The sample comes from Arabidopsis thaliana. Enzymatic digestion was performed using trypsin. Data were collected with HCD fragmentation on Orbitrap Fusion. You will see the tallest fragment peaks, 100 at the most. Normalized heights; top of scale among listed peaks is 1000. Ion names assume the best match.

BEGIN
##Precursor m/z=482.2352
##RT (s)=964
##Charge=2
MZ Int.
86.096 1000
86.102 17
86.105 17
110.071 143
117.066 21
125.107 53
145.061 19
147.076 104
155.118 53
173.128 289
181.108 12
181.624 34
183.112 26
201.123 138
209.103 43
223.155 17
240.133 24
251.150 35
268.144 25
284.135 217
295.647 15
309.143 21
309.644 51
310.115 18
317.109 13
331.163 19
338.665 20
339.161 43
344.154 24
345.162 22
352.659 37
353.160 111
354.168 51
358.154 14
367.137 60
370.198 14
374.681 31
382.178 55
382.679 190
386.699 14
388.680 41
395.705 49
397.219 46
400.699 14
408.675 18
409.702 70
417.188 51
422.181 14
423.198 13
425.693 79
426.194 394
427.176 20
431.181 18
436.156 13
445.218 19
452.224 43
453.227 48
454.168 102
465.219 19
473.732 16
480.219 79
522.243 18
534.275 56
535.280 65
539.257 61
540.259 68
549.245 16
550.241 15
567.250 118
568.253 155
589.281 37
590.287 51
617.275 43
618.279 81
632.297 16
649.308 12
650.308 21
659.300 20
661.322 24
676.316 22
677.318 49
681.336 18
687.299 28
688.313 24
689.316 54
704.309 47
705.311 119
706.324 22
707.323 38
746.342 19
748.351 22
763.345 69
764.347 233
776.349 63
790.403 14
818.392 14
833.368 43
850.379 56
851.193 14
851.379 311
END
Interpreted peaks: {"147.076": "y2", "284.135": "y3", "397.219": "y4", "534.275": "y5", "649.308": "y6", "706.324": "y7", "763.345": "y8", "382.178": "y8++", "850.379": "y9", "425.693": "y9++", "201.123": "b2", "567.250": "b6", "688.313": "y7-H2O", "183.112": "b2-H2O", "240.133": "b3-H2O", "549.245": "b6-H2O", "173.128": "a2", "539.257": "a6", "310.115": "int(GDH)", "317.109": "int(SGGD)", "367.137": "int(GGDH)", "423.198": "int(GDHI)", "86.096": "immonium L/I", "110.071": "immonium H"}
First choice: LSGGDHIHAG
Estimated probability: 99%
Elemental formula: C40H62N14O14 | Precursor mass error: -1.2 ppm | Explained intensity: 41% | Bonds covered: 8 of 9 | Protein: Ribulose bisphosphate carboxylase large chain (rbcL, O03042) | Protein positions: 320-329 | Species: Arabidopsis thaliana | Observed mass: 962.456 Da | Cleavage: one end was not made by the enzyme | Order not fixed by the main ion series: A9-G10